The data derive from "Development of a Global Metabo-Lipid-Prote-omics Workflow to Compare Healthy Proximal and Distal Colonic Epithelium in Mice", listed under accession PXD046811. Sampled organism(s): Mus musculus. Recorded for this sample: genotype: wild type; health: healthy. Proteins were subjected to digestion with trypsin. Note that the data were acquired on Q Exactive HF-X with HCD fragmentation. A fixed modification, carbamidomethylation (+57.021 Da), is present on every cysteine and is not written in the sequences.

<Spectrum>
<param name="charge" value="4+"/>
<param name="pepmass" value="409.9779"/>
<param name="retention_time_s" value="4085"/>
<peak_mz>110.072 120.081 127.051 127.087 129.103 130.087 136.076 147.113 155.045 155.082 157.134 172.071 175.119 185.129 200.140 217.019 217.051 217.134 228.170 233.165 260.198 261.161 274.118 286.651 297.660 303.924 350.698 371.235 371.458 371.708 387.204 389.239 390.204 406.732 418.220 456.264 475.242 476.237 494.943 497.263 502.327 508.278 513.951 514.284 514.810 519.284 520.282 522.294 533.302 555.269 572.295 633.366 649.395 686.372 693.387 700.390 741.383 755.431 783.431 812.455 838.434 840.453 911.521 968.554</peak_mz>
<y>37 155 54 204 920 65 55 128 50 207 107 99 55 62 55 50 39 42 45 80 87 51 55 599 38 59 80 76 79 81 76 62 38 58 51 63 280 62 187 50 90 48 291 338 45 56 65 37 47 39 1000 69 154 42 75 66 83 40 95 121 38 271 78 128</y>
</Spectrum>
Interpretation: PGPWRPFVKPGGWR
How sure: 99%
Mods: none
Elemental formula: C80H113N23O15
Monoisotopic mass: 1635.8787 Da
Matched intensity: 52%
Protein match: Eukaryotic translation initiation factor 3 subunit A (Eif3a, P23116)
Organism: Mus musculus
Measured neutral mass: 1635.882 Da
Order taken from the database: W4-R5, P6-F7, G12-W13
Interpreted peaks: 175.119 is y1; 418.220 is y3; 475.242 is y4; 572.295 is y5; 286.651 is y5 2+; 700.390 is y6; 350.698 is y6 2+; 522.294 is y9 2+; 693.387 is y11 2+; 494.943 is y12 3+; 371.458 is y12 4+; 513.951 is y13 3+; 155.082 is b2; 297.660 is b5 2+; 838.434 is b7; 533.302 is b9 2+; 555.269 is y5-NH3; 127.087 is a2; 228.170 is int. VK; 497.263 is int. GPWR; 783.431 is int. PWRPFV; 120.081 is Imm-F; 371.708 is y12 4+ iso1; 514.284 is y13 3+ iso1